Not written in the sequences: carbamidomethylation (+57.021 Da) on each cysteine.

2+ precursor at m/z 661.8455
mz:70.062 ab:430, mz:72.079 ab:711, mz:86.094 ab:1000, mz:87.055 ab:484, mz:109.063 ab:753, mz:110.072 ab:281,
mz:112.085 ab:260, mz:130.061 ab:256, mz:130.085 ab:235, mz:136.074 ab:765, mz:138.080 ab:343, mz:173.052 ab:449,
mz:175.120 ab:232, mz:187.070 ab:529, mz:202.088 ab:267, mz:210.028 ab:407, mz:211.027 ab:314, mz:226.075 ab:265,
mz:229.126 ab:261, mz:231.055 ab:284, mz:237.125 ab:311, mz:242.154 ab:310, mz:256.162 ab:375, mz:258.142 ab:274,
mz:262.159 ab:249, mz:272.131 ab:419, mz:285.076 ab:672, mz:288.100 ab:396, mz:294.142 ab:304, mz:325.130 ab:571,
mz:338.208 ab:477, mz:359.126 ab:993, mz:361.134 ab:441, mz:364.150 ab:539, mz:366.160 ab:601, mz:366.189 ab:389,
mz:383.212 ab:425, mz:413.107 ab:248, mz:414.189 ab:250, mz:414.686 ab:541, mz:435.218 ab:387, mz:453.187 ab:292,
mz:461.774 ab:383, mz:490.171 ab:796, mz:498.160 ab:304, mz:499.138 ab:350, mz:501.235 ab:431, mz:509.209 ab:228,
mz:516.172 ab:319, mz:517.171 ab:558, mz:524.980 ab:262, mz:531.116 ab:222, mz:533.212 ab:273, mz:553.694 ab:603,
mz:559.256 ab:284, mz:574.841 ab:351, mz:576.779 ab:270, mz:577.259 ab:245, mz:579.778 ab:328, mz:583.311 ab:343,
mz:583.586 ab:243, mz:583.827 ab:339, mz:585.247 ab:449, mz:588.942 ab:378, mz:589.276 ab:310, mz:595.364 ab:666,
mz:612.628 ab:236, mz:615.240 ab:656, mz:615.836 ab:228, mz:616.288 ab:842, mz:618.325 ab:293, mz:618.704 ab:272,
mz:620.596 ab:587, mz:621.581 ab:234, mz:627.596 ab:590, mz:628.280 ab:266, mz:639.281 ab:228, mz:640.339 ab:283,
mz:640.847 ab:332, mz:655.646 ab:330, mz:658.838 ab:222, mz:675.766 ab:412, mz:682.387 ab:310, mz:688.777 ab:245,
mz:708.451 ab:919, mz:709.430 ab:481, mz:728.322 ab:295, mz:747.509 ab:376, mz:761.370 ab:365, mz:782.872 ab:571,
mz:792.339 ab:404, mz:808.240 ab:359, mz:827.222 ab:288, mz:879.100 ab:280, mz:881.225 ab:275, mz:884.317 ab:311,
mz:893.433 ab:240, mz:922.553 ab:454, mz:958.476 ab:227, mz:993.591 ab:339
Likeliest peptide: [+43.0058]-NGDADVILVHAR
Posterior probability: 80%
Lower-ranked matches: none
Fragment ions: 72.08 imm. V, 86.09 imm. L/I, 87.06 imm. N, 110.07 imm. H, 112.09 imm. R-NH3, 130.06 a1, 175.12 y1, 229.13 y2-NH3, 366.19 y3-NH3, 383.21 y3, 461.77 y8^2, 498.16 b5-H2O, 499.14 b5-NH3, 516.17 b5, 583.31 y11^2, 595.36 y5, 615.24 b6, 708.45 y6, 728.32 b7, 922.55 y8, 993.59 y9

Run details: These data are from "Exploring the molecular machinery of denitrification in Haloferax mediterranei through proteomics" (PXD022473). In terms of species, the sample is from Haloferax mediterranei ATCC 33500. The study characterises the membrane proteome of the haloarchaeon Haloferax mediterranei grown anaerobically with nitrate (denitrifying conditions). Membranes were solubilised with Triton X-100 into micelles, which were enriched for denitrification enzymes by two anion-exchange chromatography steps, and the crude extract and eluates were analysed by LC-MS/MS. Experimental condition: strain: R-4 (ATCC 33500); material: membrane fraction (detergent micelles); genotype: wild type; treatment: anaerobic with 50 mM nitrate (denitrifying); time: 6 days anaerobic incubation; medium: 20% salt water with 0.5% yeast extract; extract: Triton X-100 solubilised membrane proteins; method: reversed-phase peptide LC, positive ESI QTOF, Auto MS/MS. The proteins were cleaved with trypsin. Fragment ions were generated by CID.